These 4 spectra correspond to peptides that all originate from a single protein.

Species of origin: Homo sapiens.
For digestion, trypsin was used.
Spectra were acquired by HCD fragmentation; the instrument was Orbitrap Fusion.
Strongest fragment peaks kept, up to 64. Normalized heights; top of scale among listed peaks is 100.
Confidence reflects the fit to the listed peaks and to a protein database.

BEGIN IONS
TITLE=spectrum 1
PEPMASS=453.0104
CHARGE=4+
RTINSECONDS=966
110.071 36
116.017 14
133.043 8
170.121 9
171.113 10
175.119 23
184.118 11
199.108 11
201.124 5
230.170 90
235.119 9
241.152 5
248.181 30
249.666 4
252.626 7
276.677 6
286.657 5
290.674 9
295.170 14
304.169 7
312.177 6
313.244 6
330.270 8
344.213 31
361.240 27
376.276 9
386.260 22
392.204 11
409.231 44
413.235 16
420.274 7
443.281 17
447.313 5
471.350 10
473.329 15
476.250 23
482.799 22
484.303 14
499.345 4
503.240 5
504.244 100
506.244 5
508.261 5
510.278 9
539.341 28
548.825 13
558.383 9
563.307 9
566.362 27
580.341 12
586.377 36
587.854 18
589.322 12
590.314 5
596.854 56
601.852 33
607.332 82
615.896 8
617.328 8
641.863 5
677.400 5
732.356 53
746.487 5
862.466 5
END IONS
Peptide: [TMT6plex]-NC[Carbamidomethyl]IDLK[TMT6plex]PTPHR, firm
Ion assignments:
110.071	immonium H
133.043	immonium C(cam)
171.113	internal-PT-CO
175.119	y1
199.108	internal-PT
230.170	intact tag
235.119	internal-PH
304.169	y5++
312.177	y2
344.213	b1
392.204	y3-NH3
409.231	y3
471.350	internal-LK[TMT6plex]
476.250	a2
482.799	y6++
504.244	b2
510.278	y4
539.341	y7++
586.377	internal-DLK[TMT6plex]
587.854	y8-H2O++
596.854	y8++
601.852	b6++
607.332	y5
617.328	b3
641.863	b7-NH3++
732.356	b4

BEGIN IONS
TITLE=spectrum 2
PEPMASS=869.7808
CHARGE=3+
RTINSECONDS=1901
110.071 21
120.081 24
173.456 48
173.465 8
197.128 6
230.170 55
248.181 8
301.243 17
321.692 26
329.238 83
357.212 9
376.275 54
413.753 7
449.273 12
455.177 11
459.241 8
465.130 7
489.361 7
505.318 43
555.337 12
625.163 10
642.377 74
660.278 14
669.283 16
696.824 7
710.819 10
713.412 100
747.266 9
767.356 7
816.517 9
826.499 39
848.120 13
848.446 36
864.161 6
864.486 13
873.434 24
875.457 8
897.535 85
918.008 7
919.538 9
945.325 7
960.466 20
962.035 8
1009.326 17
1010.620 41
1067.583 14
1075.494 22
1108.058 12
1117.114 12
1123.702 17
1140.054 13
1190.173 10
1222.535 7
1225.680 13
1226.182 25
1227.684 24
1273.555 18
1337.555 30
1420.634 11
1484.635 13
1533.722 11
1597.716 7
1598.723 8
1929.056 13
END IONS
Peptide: [TMT6plex]-VPEGTC[Carbamidomethyl]SDM[Oxidation]DFLIALAHEK[TMT6plex], firm
Ion assignments:
110.071	immonium H
120.081	immonium F
230.170	intact tag
301.243	a1
321.692	y3++
329.238	b1
357.212	y4++
376.275	y1
413.753	y5++
449.273	y6++
465.130	internal-SDM[Oxidation]D
505.318	y2
555.337	b3
642.377	y3
826.499	y5
848.446	p-CH4SO+++
873.434	b6
897.535	y6
960.466	b7
1010.620	y7
1075.494	b8
1123.702	y8
1140.054	y18++
1222.535	b9
1273.555	b10-CH4SO
1337.555	b10
1420.634	b11-CH4SO
1484.635	b11
1597.716	b12
1598.723	b12 isotope

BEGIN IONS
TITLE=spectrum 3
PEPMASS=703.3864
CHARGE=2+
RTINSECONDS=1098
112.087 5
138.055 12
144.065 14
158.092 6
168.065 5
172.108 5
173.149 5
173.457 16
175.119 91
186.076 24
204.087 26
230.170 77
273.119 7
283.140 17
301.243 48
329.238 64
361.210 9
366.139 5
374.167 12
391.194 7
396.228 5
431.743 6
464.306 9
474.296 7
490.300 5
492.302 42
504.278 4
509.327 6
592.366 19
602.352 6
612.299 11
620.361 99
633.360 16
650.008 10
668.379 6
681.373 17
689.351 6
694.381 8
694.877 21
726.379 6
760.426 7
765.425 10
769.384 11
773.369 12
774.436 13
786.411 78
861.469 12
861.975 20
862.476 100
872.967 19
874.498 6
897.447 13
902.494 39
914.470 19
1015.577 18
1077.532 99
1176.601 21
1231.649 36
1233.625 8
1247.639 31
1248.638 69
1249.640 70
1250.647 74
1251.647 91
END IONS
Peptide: [TMT6plex]-VYQPGQITDR, firm
Ion assignments:
112.087	immonium R-NH3
158.092	y1-NH3
175.119	y1
230.170	intact tag
273.119	y2-NH3
283.140	internal-QPG
301.243	a1
329.238	b1
374.167	y3-NH3
391.194	y3
464.306	a2
474.296	b2-H2O
492.302	b2
504.278	y4
592.366	a3
602.352	b3-H2O
612.299	internal-PGQITD
620.361	b3
689.351	y6
694.381	p-H2O++
694.877	p-NH3++
769.384	y7-NH3
774.436	b5
786.411	y7
874.498	a6
897.447	y8-NH3
902.494	b6
914.470	y8
1015.577	b7
1077.532	y9
1231.649	b9

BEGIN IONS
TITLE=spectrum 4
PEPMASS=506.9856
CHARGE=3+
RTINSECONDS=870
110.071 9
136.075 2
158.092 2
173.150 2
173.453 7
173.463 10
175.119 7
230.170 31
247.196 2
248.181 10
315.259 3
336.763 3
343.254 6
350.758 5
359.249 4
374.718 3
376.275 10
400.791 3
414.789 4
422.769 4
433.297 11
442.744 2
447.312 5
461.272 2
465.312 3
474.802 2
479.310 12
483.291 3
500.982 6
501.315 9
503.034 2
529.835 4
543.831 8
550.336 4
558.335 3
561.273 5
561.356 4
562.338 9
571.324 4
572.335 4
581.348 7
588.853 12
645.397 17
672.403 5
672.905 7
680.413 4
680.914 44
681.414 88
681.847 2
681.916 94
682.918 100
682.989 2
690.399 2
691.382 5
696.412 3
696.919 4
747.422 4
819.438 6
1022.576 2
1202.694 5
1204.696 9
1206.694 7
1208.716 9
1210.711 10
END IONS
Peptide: [TMT6plex]-LK[TMT6plex]QEEGK[TMT6plex], firm
Ion assignments:
230.170	intact tag
315.259	a1
343.254	b1
350.758	b2++
359.249	y1-NH3
376.275	y1
414.789	b3++
433.297	y2
479.310	b4++
500.982	p-H2O+++
501.315	p-NH3+++
543.831	b5++
562.338	y3
588.853	y6++
691.382	y4
819.438	y5

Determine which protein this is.
EF-hand domain-containing family member C2 (EFHC2, Q5JST6).

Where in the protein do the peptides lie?
VYQPGQITDR (292-301), NCIDLKPTPHR (406-416), LKQEEGK (553-559), VPEGTCSDMDFLIALAHEK (609-627).

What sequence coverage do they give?
47 out of 749 residues (6%).